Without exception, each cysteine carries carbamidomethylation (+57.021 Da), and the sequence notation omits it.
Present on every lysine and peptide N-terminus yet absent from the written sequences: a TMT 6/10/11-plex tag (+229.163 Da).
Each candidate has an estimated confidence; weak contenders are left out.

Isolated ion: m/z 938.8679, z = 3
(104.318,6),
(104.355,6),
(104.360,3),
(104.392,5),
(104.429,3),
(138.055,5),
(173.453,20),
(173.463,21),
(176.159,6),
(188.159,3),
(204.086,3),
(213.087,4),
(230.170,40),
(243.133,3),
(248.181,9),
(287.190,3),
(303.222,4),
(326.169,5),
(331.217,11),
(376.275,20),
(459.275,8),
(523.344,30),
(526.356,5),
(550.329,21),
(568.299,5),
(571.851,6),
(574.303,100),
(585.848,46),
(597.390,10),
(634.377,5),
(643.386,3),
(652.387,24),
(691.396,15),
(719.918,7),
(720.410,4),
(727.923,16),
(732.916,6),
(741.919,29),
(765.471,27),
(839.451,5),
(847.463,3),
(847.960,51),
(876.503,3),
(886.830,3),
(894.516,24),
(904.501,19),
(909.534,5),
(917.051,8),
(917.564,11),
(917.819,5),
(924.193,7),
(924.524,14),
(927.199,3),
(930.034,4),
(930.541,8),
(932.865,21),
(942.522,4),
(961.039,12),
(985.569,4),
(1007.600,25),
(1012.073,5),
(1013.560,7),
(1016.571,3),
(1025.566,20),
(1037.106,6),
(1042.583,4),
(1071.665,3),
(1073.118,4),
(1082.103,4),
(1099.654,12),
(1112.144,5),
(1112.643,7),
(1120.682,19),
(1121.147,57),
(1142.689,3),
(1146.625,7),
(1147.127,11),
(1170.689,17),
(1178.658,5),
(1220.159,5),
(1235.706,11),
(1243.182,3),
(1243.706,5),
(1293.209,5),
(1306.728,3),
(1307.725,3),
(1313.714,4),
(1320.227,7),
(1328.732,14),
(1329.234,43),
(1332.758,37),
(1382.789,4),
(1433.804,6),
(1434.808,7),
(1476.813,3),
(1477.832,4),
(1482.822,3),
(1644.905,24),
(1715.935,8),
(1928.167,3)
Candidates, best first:
1) TQDPAKAPNTPDILEIEFK (confidence 0.99)
Chemical formula: C119[13C]12H211N26[15N]3O38
Calculated mass: 2813.5783 Da
Mass error: +1.3 ppm
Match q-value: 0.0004
Residues the ladder does not order: P4-A5
Peak annotations: int DP 213.087, cleaved tag 230.170, int LE 243.133, a1 303.222, int PDI 326.169, b1 331.217, y1 376.275, b2 459.275, y2 523.344, int PAK 526.356, b6 2+ 550.329, int PDILE 568.299, b3 574.303, b7 2+ 585.848, int PAKA 597.390, b8 2+ 634.377, y3 652.387, b9 2+ 691.396, b10-H2O 2+ 732.916, b10 2+ 741.919, y4 765.471, b12-NH3 2+ 839.451, b12 2+ 847.960, y5-H2O 876.503, y5 894.516, b13 2+ 904.501, precursor-H2O 3+ 932.865, b14 2+ 961.039, y6 1007.600, b15 2+ 1025.566, y14 2+ 1037.106, b16 2+ 1082.103, b6 1099.654, y16-H2O 2+ 1112.144, y16-NH3 2+ 1112.643, y7 1120.682, y16 2+ 1121.147, a7 1142.689, b17 2+ 1146.625, b17 2+ iso1 1147.127, b7 1170.689, y17 2+ 1178.658, b18 2+ 1220.159, y8 1235.706, y9 1332.758, y10 1433.804, y10 iso1 1434.808, b10 1482.822, y12 1644.905, y13 1715.935

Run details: Derived from Homo sapiens. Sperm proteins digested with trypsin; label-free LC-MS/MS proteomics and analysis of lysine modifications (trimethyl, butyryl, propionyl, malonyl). Sample details: material: sperm from semen; clinical group: normal. Enzyme used for proteolysis: trypsin. The spectra come from Orbitrap Fusion, and fragmentation was by HCD.